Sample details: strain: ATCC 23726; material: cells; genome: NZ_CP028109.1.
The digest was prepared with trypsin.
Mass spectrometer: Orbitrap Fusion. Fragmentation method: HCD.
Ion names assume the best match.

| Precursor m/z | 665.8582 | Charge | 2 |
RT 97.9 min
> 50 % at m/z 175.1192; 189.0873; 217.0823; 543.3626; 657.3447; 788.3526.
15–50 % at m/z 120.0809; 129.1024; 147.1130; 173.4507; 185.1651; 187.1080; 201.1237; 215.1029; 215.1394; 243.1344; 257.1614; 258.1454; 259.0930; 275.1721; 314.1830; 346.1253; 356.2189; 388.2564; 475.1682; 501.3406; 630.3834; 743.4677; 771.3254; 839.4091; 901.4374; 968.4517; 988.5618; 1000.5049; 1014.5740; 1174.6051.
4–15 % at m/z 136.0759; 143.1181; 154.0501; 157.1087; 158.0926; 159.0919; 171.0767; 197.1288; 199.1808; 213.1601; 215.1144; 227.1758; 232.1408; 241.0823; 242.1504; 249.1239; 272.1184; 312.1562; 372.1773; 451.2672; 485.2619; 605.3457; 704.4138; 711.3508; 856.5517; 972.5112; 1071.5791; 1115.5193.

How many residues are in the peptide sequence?
11 residues long.

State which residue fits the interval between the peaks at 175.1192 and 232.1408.
The match is glycine (G): gap 57.0216, residue mass 57.0215.

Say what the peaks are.
y1	175.1192
y2	232.1408
y5	543.3626
y9	1014.5740
y10	1174.6051
b6	788.3526
b7	901.4374
b8	1000.5049
y1-H2O	157.1087
y1-NH3	158.0926
y2-NH3	215.1144
y3-NH3	314.1830
b6-NH3	771.3254
a8	972.5112
precursor-NH3²⁺	657.3447
imm W	159.0919

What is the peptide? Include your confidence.
1) RC[+57.0215]GWLDLVVGR (confident)

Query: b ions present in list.
b6, b7 and b8.